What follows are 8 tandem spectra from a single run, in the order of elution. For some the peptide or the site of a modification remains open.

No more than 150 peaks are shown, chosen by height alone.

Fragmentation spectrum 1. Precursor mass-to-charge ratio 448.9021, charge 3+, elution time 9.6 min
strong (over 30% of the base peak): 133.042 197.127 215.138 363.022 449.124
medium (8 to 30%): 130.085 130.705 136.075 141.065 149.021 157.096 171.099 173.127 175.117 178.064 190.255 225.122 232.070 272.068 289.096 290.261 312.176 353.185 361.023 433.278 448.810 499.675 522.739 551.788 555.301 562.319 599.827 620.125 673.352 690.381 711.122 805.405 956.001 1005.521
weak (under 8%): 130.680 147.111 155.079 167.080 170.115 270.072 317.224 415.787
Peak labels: 147.111 -> y1, 433.278 -> y3, 562.319 -> y4, 690.381 -> y5, 805.405 -> y6, 1005.521 -> y8, 551.788 -> y9^2, 130.085 -> y1-NH3, 673.352 -> y5-NH3, 225.122 -> b2-H2O, 215.138 -> a2
Possible identities: {"EIPSLDQEK[Carbamidomethyl]TK": "fair"}

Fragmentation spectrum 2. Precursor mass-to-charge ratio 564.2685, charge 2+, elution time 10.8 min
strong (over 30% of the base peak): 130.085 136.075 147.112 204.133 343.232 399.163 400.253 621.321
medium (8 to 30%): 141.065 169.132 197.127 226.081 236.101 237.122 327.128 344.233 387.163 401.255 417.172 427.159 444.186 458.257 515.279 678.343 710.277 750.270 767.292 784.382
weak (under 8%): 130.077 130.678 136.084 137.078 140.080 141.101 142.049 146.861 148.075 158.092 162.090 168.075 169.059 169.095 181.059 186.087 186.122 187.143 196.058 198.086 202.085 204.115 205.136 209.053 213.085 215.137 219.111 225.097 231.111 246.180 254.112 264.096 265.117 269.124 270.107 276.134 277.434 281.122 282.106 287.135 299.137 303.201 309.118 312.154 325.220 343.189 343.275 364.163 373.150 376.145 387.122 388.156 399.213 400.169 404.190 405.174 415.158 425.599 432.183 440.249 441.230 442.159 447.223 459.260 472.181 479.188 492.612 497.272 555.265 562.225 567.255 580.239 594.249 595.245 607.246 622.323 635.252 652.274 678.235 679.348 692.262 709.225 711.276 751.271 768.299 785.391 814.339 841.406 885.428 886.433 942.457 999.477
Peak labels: 147.112 -> y1, 246.180 -> y2, 343.232 -> y3, 458.257 -> y4, 621.321 -> y5, 784.382 -> y6, 885.428 -> y7, 942.457 -> y8, 186.087 -> b1, 130.085 -> y1-NH3, 325.220 -> y3-H2O, 440.249 -> y4-H2O, 441.230 -> y4-NH3, 225.097 -> b2-H2O, 226.081 -> b2-NH3, 327.128 -> b3-NH3, 652.274 -> b5-H2O, 767.292 -> b6-H2O, 158.092 -> a1, 555.265 -> precursor-H2O^2, 169.132 -> internal PV-CO, 197.127 -> internal PV, 213.085 -> internal DP, 237.122 -> internal TY-CO, 265.117 -> internal TY, 312.154 -> internal DPV, 376.145 -> internal YDP, 442.159 -> internal YYD, 136.075 -> imm(Y), 137.078 -> imm(Y) iso1, 344.233 -> y3 iso1, 459.260 -> y4 iso1, 622.323 -> y5 iso1, 768.299 -> b6-H2O iso1, 785.391 -> y6 iso1, 886.433 -> y7 iso1
Possible identities: {"[Carbamidomethyl]-QGTYYDPVK": "speculative", "QGTYYD[Carbamidomethyl]PVK": "speculative"}

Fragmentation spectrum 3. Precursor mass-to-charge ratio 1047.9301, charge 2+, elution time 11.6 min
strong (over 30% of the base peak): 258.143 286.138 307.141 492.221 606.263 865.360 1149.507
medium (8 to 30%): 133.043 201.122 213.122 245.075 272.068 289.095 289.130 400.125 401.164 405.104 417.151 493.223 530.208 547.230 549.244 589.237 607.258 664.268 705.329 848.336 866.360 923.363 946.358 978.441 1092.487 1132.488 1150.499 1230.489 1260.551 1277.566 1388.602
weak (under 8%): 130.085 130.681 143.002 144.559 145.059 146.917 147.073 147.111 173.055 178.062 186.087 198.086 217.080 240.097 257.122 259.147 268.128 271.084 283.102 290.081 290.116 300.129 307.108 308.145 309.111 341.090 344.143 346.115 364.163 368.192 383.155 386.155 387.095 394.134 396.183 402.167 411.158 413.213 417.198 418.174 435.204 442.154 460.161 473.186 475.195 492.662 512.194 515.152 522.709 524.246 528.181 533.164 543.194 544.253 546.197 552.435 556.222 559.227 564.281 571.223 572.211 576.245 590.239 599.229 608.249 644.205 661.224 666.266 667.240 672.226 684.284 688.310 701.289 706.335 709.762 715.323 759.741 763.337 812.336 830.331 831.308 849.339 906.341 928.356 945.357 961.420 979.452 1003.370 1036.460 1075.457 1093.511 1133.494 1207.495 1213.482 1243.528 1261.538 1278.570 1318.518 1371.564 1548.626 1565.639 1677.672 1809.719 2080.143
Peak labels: 147.111 -> y1, 307.141 -> y2, 435.204 -> y3, 492.221 -> y4, 606.263 -> y5, 705.329 -> y6, 865.360 -> y7, 978.441 -> y8, 1092.487 -> y9, 1149.507 -> y10, 1277.566 -> y11, 1565.639 -> y13, 1809.719 -> y15, 173.055 -> b1, 286.138 -> b2, 401.164 -> b3, 530.208 -> b4, 946.358 -> b7, 1003.370 -> b8, 1230.489 -> b10, 130.085 -> y1-NH3, 289.130 -> y2-H2O, 290.116 -> y2-NH3, 418.174 -> y3-NH3, 475.195 -> y4-NH3, 589.237 -> y5-NH3, 688.310 -> y6-NH3, 848.336 -> y7-NH3, 961.420 -> y8-NH3, 1075.457 -> y9-NH3, 1132.488 -> y10-NH3, 1260.551 -> y11-NH3, 1388.602 -> y12-NH3, 1548.626 -> y13-NH3, 1677.672 -> y14-NH3, 268.128 -> b2-H2O, 383.155 -> b3-H2O, 512.194 -> b4-H2O, 672.226 -> b5-H2O, 1213.482 -> b10-NH3, 145.059 -> a1, 258.143 -> a2, 186.087 -> internal QG, 217.080 -> internal DE-CO, 245.075 -> internal DE, 257.122 -> internal QQ, 272.068 -> internal EC[Carbamidomethyl]-H2O, 289.095 -> internal C[Carbamidomethyl]Q, 290.081 -> internal EC[Carbamidomethyl], 300.129 -> internal QGN, 346.115 -> internal GQC[Carbamidomethyl], 387.095 -> internal DEC[Carbamidomethyl]-H2O, 405.104 -> internal DEC[Carbamidomethyl], 413.213 -> internal QGNL, 417.151 -> internal C[Carbamidomethyl]QQ, 460.161 -> internal NGQC[Carbamidomethyl], 533.164 -> internal DEC[Carbamidomethyl]Q, 546.197 -> internal EC[Carbamidomethyl]QQ, 133.043 -> imm(C(cam)), 259.147 -> a2 iso1, 308.145 -> y2 iso1, 402.167 -> b3 iso1, 493.223 -> y4 iso1, 590.239 -> y5-NH3 iso1, 706.335 -> y6 iso1, 849.339 -> y7-NH3 iso1, 866.360 -> y7 iso1, 979.452 -> y8 iso1, 1133.494 -> y10-NH3 iso1, 1278.570 -> y11 iso1
Possible identities: {"[Carbamidomethyl]-DIDEC[Carbamidomethyl]QQGNLC[Carbamidomethyl]VNGQC[Carbamidomethyl]K": "fair", "D[Carbamidomethyl]IDEC[Carbamidomethyl]QQGNLC[Carbamidomethyl]VNGQC[Carbamidomethyl]K": "speculative"}

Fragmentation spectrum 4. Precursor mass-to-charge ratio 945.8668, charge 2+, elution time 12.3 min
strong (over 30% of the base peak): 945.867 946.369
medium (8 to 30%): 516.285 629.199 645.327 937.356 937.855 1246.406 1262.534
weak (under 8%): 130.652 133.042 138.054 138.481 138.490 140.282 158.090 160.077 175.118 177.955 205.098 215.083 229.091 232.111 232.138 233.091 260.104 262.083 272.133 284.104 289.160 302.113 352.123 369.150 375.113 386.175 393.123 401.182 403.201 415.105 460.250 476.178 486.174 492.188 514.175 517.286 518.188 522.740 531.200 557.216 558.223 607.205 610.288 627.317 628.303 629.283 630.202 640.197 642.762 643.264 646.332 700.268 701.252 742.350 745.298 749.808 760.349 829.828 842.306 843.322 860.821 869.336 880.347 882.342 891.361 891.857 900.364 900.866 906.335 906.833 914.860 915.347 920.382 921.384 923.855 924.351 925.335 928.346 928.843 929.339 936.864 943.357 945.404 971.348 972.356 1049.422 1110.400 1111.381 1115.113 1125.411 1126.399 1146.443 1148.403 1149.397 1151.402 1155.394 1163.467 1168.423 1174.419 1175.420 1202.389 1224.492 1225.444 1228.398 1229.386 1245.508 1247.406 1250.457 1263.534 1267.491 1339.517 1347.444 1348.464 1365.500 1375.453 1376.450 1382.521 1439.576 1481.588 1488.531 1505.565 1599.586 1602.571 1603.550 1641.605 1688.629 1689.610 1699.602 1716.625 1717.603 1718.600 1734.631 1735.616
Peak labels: 175.118 -> y1, 289.160 -> y2, 403.201 -> y3, 516.285 -> y4, 645.327 -> y5, 760.349 -> y6, 920.382 -> y7, 1049.422 -> y8, 1163.467 -> y9, 1262.534 -> y10, 700.268 -> y11^2, 749.808 -> y12^2, 829.828 -> y13^2, 880.347 -> y14^2, 233.091 -> b2, 393.123 -> b3, 492.188 -> b4, 629.199 -> b5, 842.306 -> b7, 971.348 -> b8, 1246.406 -> b10, 1375.453 -> b11, 1488.531 -> b12, 1602.571 -> b13, 1716.625 -> b14, 158.090 -> y1-NH3, 272.133 -> y2-NH3, 386.175 -> y3-NH3, 627.317 -> y5-H2O, 628.303 -> y5-NH3, 1146.443 -> y9-NH3, 1245.508 -> y10-NH3, 1382.521 -> y11-NH3, 1481.588 -> y12-NH3, 1641.605 -> y13-NH3, 215.083 -> b2-H2O, 375.113 -> b3-H2O, 1228.398 -> b10-H2O, 1229.386 -> b10-NH3, 1699.602 -> b14-NH3, 205.098 -> a2, 943.357 -> a8, 1347.444 -> a11, 1688.629 -> a14, 936.864 -> precursor-H2O^2, 937.356 -> precursor-NH3^2, 945.867 -> precursor^2, 229.091 -> internal NN, 232.111 -> internal C[Carbamidomethyl]V-CO, 260.104 -> internal C[Carbamidomethyl]V, 262.083 -> internal TC[Carbamidomethyl], 518.188 -> internal C[Carbamidomethyl]DEL, 133.042 -> imm(C(cam)), 517.286 -> y4 iso1, 630.202 -> b5 iso1, 646.332 -> y5 iso1, 921.384 -> y7 iso1, 937.855 -> precursor-NH3^2 iso1, 946.369 -> precursor^2 iso1, 972.356 -> b8 iso1, 1247.406 -> b10 iso1, 1263.534 -> y10 iso1, 1376.450 -> b11 iso1
Possible identities: {"MTC[Carbamidomethyl]VDVNEC[Carbamidomethyl]DELNNR + a sodium ion in place of a proton (+21.982 Da) (site open)": "good"}

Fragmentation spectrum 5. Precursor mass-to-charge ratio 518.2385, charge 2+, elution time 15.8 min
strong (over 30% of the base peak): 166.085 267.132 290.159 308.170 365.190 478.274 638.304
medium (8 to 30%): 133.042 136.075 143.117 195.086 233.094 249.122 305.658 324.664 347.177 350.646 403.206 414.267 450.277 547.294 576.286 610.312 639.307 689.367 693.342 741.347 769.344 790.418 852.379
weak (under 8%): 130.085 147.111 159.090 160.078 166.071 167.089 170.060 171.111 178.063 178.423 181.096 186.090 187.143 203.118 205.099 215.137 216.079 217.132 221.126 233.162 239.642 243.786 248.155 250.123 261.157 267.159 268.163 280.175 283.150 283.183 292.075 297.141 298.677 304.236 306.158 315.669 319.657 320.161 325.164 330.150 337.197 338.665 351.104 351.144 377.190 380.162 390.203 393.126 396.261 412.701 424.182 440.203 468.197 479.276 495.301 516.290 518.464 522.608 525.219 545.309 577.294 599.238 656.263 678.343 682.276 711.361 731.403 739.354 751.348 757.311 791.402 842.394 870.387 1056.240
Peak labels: 166.085 -> y1, 267.132 -> y2, 171.111 -> b2, 308.170 -> b3, 365.190 -> b4, 478.274 -> b5, 239.642 -> b5^2, 638.304 -> b6, 319.657 -> b6^2, 769.344 -> b7, 870.387 -> b8, 249.122 -> y2-H2O, 380.162 -> y3-H2O, 424.182 -> y7-H2O^2, 290.159 -> b3-H2O, 347.177 -> b4-H2O, 852.379 -> b8-H2O, 143.117 -> a2, 280.175 -> a3, 337.197 -> a4, 450.277 -> a5, 610.312 -> a6, 741.347 -> a7, 842.394 -> a8, 195.086 -> internal HG, 205.099 -> internal MT-CO, 233.094 -> internal MT, 292.075 -> internal C[Carbamidomethyl]M, 393.126 -> internal C[Carbamidomethyl]MT, 468.197 -> internal HGIC[Carbamidomethyl], 133.042 -> imm(C(cam)), 167.089 -> y1 iso1, 250.123 -> y2-H2O iso1, 320.161 -> b6^2 iso1, 479.276 -> b5 iso1, 639.307 -> b6 iso1
Possible identities: {"GLHGIC[Carbamidomethyl]MTF": "firm"}
Molecular formula: C45H70N12O12S2

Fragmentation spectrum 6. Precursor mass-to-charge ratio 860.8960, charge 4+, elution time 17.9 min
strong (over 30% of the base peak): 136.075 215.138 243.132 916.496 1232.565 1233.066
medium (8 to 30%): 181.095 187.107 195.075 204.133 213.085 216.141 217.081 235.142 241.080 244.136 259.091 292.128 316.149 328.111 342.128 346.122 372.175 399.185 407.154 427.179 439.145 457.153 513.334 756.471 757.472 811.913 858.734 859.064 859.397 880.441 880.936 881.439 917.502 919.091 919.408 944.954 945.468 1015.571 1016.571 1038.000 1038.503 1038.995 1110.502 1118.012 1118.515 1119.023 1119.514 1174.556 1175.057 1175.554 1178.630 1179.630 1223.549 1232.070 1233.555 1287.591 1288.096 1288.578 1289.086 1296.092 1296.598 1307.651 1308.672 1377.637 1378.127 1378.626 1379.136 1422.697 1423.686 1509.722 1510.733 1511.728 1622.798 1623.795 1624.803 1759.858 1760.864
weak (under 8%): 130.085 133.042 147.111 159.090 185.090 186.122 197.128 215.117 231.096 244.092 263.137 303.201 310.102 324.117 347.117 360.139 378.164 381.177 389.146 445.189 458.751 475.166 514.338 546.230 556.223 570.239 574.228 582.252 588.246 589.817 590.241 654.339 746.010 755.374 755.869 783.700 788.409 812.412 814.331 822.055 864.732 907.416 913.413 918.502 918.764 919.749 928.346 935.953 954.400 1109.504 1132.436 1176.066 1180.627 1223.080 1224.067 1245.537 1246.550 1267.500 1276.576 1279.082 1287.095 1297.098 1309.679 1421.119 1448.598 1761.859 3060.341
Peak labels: 147.111 -> y1, 204.133 -> y2, 303.201 -> y3, 513.334 -> y5, 756.471 -> y7, 916.496 -> y8, 458.751 -> y8^2, 1015.571 -> y9, 1178.630 -> y10, 589.817 -> y10^2, 1307.651 -> y11, 654.339 -> y11^2, 1422.697 -> y12, 1509.722 -> y13, 755.374 -> y13^2, 1622.798 -> y14, 811.913 -> y14^2, 1759.858 -> y15, 880.441 -> y15^2, 944.954 -> y16^2, 1038.000 -> y17^2, 1118.012 -> y18^2, 1174.556 -> y19^2, 1232.070 -> y20^2, 1296.092 -> y21^2, 1377.637 -> y22^2, 918.764 -> y22^3, 243.132 -> b2, 372.175 -> b3, 588.246 -> b5, 130.085 -> y1-NH3, 186.122 -> y2-H2O, 187.107 -> y2-NH3, 935.953 -> y16-H2O^2, 1109.504 -> y18-NH3^2, 1223.080 -> y20-H2O^2, 1223.549 -> y20-NH3^2, 1287.095 -> y21-H2O^2, 1287.591 -> y21-NH3^2, 570.239 -> b5-H2O, 215.138 -> a2, 213.085 -> internal ET-H2O, 217.081 -> internal TD, 231.096 -> internal ET, 235.142 -> internal VY-CO, 241.080 -> internal EE-H2O, 244.092 -> internal QD, 259.091 -> internal EE, 263.137 -> internal VY, 292.128 -> internal YQ, 316.149 -> internal TDV, 328.111 -> internal ETD-H2O, 342.128 -> internal EET-H2O, 346.122 -> internal ETD, 347.117 -> internal C[Carbamidomethyl]W, 360.139 -> internal EET, 378.164 -> internal DVY, 389.146 -> internal DLC[Carbamidomethyl], 407.154 -> internal YQD, 445.189 -> internal ETDV, 475.166 -> internal EETD, 133.042 -> imm(C(cam)), 136.075 -> imm(Y), 159.090 -> imm(W), 216.141 -> a2 iso1, 244.136 -> b2 iso1, 514.338 -> y5 iso1, 755.869 -> y13^2 iso1, 757.472 -> y7 iso1, 812.412 -> y14^2 iso1, 880.936 -> y15^2 iso1, 881.439 -> y15^2 iso2, 917.502 -> y8 iso1, 918.502 -> y8 iso2, 919.091 -> y22^3 iso1, 1016.571 -> y9 iso1, 1038.503 -> y17^2 iso1, 1118.515 -> y18^2 iso1, 1119.023 -> y18^2 iso2, 1175.057 -> y19^2 iso1, 1175.554 -> y19^2 iso2, 1176.066 -> y19^2 iso3, 1179.630 -> y10 iso1, 1180.627 -> y10 iso2, 1232.565 -> y20^2 iso1, 1233.066 -> y20^2 iso2, 1288.096 -> y21-NH3^2 iso1, 1296.598 -> y21^2 iso1, 1297.098 -> y21^2 iso2, 1378.127 -> y22^2 iso1, 1378.626 -> y22^2 iso2, 1379.136 -> y22^2 iso3, 1510.733 -> y13 iso1, 1511.728 -> y13 iso2, 1623.795 -> y14 iso1, 1624.803 -> y14 iso2, 1760.864 -> y15 iso1, 1761.859 -> y15 iso2
Possible identities: {"IEETDVYQDLC[Carbamidomethyl]WEHLSDEYVC[Carbamidomethyl]SRPLVGK": "firm"}
Molecular formula: C150H226N38O51S2

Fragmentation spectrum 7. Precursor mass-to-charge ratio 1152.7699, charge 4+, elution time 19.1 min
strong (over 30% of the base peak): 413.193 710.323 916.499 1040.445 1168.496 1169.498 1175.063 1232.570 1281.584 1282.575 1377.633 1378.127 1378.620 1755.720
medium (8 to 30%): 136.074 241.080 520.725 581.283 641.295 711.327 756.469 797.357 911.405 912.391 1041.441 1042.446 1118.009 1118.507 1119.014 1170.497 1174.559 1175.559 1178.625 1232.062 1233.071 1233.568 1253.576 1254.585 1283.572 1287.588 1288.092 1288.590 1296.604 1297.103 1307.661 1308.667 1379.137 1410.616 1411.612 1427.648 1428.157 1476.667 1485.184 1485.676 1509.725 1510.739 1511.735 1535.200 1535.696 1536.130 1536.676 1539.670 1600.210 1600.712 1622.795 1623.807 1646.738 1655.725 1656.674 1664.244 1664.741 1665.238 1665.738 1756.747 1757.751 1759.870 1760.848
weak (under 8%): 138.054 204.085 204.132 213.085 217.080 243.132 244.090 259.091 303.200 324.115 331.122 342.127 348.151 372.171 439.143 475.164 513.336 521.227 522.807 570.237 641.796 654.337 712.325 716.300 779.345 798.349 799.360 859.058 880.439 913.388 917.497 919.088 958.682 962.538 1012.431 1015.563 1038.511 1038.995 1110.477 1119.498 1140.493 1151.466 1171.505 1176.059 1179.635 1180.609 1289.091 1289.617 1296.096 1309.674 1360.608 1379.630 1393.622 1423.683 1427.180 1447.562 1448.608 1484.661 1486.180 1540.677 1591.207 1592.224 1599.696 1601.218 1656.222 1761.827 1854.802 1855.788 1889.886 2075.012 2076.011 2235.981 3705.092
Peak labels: 204.132 -> y2, 303.200 -> y3, 513.336 -> y5, 756.469 -> y7, 916.499 -> y8, 1015.563 -> y9, 1178.625 -> y10, 1307.661 -> y11, 654.337 -> y11^2, 1509.725 -> y13, 1622.795 -> y14, 1759.870 -> y15, 880.439 -> y15^2, 2075.012 -> y17, 1118.009 -> y18^2, 1174.559 -> y19^2, 1232.062 -> y20^2, 1296.096 -> y21^2, 1377.633 -> y22^2, 1427.180 -> y23^2, 1484.661 -> y24^2, 1535.200 -> y25^2, 1599.696 -> y26^2, 1664.244 -> y27^2, 413.193 -> b3, 581.283 -> b5, 710.323 -> b6, 797.357 -> b7, 911.405 -> b8, 1040.445 -> b9, 520.725 -> b9^2, 1168.496 -> b10, 1281.584 -> b11, 641.295 -> b11^2, 1410.616 -> b12, 1539.670 -> b13, 1755.720 -> b15, 1854.802 -> b16, 1287.588 -> y21-NH3^2, 1591.207 -> y26-NH3^2, 1655.725 -> y27-NH3^2, 779.345 -> b7-H2O, 217.080 -> internal ES, 241.080 -> internal EE-H2O, 243.132 -> internal IE, 244.090 -> internal NE, 259.091 -> internal EE, 331.122 -> internal ESN, 372.171 -> internal IEE, 475.164 -> internal EETD, 136.074 -> imm(Y), 521.227 -> b9^2 iso1, 641.796 -> b11^2 iso1, 711.327 -> b6 iso1, 712.325 -> b6 iso2, 917.497 -> y8 iso1, 1041.441 -> b9 iso1, 1042.446 -> b9 iso2, 1118.507 -> y18^2 iso1, 1119.014 -> y18^2 iso2, 1169.498 -> b10 iso1, 1170.497 -> b10 iso2, 1171.505 -> b10 iso3, 1175.063 -> y19^2 iso1, 1175.559 -> y19^2 iso2, 1176.059 -> y19^2 iso3, 1179.635 -> y10 iso1, 1232.570 -> y20^2 iso1, 1233.071 -> y20^2 iso2, 1233.568 -> y20^2 iso3, 1288.092 -> y21-NH3^2 iso1, 1288.590 -> y21-NH3^2 iso2, 1289.091 -> y21-NH3^2 iso3, 1308.667 -> y11 iso1, 1309.674 -> y11 iso2, 1378.127 -> y22^2 iso1, 1378.620 -> y22^2 iso2, 1411.612 -> b12 iso1, 1510.739 -> y13 iso1, 1511.735 -> y13 iso2, 1535.696 -> y25^2 iso1, 1540.677 -> b13 iso1, 1623.807 -> y14 iso1, 1656.222 -> y27-NH3^2 iso1, 1664.741 -> y27^2 iso1, 1665.238 -> y27^2 iso2, 1665.738 -> y27^2 iso3, 2076.011 -> y17 iso1
Possible identities: {"C[Pyro-carbamidomethyl]IRPAESNEQIEETDVYQDLC[Carbamidomethyl]WEHLSDEYVC[Carbamidomethyl]SRPLVGK": "fair"}

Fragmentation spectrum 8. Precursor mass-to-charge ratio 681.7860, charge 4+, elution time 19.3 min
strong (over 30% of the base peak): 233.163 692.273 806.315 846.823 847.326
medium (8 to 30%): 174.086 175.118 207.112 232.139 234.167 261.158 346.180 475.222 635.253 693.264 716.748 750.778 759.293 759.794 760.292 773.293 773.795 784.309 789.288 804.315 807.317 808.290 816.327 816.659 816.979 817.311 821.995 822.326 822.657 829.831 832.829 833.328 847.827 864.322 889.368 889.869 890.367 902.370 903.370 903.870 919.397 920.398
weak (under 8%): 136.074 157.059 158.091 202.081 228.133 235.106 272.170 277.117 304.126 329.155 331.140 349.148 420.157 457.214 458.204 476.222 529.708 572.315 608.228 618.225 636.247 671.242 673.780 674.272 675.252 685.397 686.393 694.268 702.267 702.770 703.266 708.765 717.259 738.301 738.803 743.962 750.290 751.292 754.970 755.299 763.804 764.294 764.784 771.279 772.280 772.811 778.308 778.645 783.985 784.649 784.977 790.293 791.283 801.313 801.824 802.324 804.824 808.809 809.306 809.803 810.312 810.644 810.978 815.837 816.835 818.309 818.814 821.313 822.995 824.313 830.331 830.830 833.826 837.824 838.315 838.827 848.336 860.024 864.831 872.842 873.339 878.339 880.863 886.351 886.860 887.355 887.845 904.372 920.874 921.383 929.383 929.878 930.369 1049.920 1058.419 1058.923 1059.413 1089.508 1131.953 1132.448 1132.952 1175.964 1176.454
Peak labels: 175.118 -> y1, 232.139 -> y2, 346.180 -> y3, 475.222 -> y4, 635.253 -> y5, 692.273 -> y6, 806.315 -> y7, 919.397 -> y8, 1089.508 -> y10, 708.765 -> y12^2, 773.293 -> y13^2, 808.809 -> y14^2, 872.842 -> y15^2, 929.383 -> y16^2, 1058.419 -> y18^2, 1131.953 -> y19^2, 261.158 -> b2, 158.091 -> y1-NH3, 329.155 -> y3-NH3, 457.214 -> y4-H2O, 458.204 -> y4-NH3, 618.225 -> y5-NH3, 674.272 -> y6-H2O, 675.252 -> y6-NH3, 789.288 -> y7-NH3, 902.370 -> y8-NH3, 764.784 -> y13-NH3^2, 864.322 -> y15-NH3^2, 920.874 -> y16-NH3^2, 233.163 -> a2, 174.086 -> internal NS-CO, 202.081 -> internal NS, 207.112 -> internal SF-CO, 228.133 -> internal LN, 235.106 -> internal SF, 277.117 -> internal FE, 331.140 -> internal C[Carbamidomethyl]GI, 349.148 -> internal NSF, 234.167 -> a2 iso1, 476.222 -> y4 iso1, 773.795 -> y13^2 iso1, 790.293 -> y7-NH3 iso1, 807.317 -> y7 iso1, 809.306 -> y14^2 iso1, 809.803 -> y14^2 iso2, 864.831 -> y15-NH3^2 iso1, 873.339 -> y15^2 iso1, 920.398 -> y8 iso1, 921.383 -> y16-NH3^2 iso1, 929.878 -> y16^2 iso1, 1058.923 -> y18^2 iso1, 1132.448 -> y19^2 iso1, 1132.952 -> y19^2 iso2
Possible identities: {"FLNSFEELQAEEC[Carbamidomethyl]GILNGC[Carbamidomethyl]ENGR with a calcium ion in place of two protons (+37.947 Da); the site is not settled": "good"}

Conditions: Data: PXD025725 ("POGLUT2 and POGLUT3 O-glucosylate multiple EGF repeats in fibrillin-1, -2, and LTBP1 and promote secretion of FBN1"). The sample was prepared from Homo sapiens. Sample conditions: strain: HEK293T; material: recombinant protein purified from conditioned medium; genotype: wild type; protein: LTBP1. Digestion of the proteins employed trypsin. For these measurements the instrument was Q Exactive and fragmentation was done by HCD.